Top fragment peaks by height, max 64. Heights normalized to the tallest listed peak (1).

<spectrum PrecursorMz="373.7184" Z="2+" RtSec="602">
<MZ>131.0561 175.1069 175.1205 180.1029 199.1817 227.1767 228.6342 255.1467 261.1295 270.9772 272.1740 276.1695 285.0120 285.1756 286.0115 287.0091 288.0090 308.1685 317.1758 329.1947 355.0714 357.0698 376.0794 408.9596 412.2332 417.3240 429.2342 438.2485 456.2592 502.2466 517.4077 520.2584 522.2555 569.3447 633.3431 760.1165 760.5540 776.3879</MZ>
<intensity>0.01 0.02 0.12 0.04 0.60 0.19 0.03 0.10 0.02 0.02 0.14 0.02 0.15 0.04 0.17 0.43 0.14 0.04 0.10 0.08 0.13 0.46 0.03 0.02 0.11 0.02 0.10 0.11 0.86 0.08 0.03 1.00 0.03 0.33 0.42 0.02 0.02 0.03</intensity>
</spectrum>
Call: LLM(ox)TPR (high)
Mods: oxidation on M3 | Calculated monoisotopic mass: 745.4156 Da | Matched intensity: 64% | Protein: Protein Red (IK, Q13123) | Position in protein: 39-44 | Taxon: Homo sapiens | Order not shown by the fragments: M3-T4
Peak identities:
175.1205,y1
272.1740,y2
520.2584,y4
633.3431,y5
317.1758,y5^2+
227.1767,b2
255.1467,y2-NH3
456.2592,y4-CH4SO
502.2466,y4-H2O
569.3447,y5-CH4SO
285.1756,y5-CH4SO^2+
308.1685,y5-H2O^2+
199.1817,a2
261.1295,int LM(ox)

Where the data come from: In terms of species, the sample is from Homo sapiens. Proteins were subjected to digestion with trypsin. Fragmentation = HCD.